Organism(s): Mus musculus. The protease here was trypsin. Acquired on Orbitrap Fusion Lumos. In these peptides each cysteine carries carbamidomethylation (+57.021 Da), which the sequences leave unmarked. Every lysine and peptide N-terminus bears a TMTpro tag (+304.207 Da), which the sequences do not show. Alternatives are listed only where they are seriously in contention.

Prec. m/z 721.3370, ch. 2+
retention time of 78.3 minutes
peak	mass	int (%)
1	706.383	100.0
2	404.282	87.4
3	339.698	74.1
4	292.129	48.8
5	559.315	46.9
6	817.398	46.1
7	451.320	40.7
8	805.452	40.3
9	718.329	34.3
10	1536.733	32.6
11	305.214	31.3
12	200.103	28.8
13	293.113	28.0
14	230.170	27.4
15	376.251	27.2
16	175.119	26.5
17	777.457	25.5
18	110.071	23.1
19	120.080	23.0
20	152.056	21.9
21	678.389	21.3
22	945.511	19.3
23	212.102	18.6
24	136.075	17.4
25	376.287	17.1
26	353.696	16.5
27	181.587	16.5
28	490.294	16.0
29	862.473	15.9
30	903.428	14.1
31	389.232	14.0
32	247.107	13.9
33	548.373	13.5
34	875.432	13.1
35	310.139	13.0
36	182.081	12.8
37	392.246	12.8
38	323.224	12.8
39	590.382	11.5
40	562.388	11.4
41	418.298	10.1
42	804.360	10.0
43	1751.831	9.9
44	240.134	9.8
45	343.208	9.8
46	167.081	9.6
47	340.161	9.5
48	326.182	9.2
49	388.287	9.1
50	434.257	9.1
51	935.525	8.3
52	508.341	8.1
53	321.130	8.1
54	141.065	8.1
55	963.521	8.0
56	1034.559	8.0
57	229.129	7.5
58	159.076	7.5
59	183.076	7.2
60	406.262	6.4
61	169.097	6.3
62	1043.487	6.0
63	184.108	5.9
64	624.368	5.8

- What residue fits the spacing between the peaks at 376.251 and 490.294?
  The gap comes to 114.043. The residue that fits is asparagine (N), residue mass 114.043.

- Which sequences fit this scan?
  ANS[Phospho]FVGTAQY, 99%

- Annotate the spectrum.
  706.383 = b4-H3PO4+; 292.129 = y2-H2O+; 559.315 = b3-H3PO4+; 805.452 = b5-H3PO4+; 305.214 = intact tag; 293.113 = y2-NH3+; 376.251 = b1+; 120.080 = F immonium; 136.075 = Y immonium; 490.294 = b2+; 862.473 = b6-H3PO4+; 903.428 = b5+; 875.432 = a5+; 310.139 = y2+; 182.081 = y1+; 804.360 = b4+; 963.521 = b7-H3PO4+; 1034.559 = b8-H3PO4+; 1043.487 = b7-H2O+

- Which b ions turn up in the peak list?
  b1, b2, b4 and b5.

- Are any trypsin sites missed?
  None were missed.